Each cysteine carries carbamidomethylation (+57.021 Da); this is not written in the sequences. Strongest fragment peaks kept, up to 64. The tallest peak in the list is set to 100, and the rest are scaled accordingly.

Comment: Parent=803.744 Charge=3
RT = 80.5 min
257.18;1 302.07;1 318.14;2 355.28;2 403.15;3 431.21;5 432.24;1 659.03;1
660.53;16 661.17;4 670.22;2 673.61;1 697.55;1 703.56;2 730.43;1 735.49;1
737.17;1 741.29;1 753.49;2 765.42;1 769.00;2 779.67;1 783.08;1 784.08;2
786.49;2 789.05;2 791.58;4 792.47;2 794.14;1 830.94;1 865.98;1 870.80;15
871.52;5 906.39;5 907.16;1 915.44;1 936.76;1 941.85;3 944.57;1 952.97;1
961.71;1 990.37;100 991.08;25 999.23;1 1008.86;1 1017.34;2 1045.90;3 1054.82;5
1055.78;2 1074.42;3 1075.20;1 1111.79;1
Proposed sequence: GMLEPAAPLDEEIEAILAYHAR 0.90
Explained intensity: 64%
Protein match: Uncharacterized protein (Tb11.01.6620, Q381T7)
Protein's organism: Trypanosoma brucei
Observed mass: 2408.210 Da
Assignments: 870.80: y15^2, 906.39: y16^2, 941.85: y17^2, 990.37: y18^2, 660.53: y18^3, 1054.82: y19^2, 703.56: y19^3, 431.21: b4, 670.22: b7, 784.08: b15^2, 403.15: a4, 432.24: b4 13C

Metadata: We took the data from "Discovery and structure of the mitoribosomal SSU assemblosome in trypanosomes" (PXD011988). The sample originates from Trypanosoma brucei brucei TREU927. Sample conditions: strain: TREU927; material: affinity-purified mitoribosomal small subunit assembly intermediate. Peptides were generated by digestion with trypsin. Tandem mass spectra were obtained on LTQ Orbitrap Elite. Expect fragment mass errors of up to 0.5 m/z.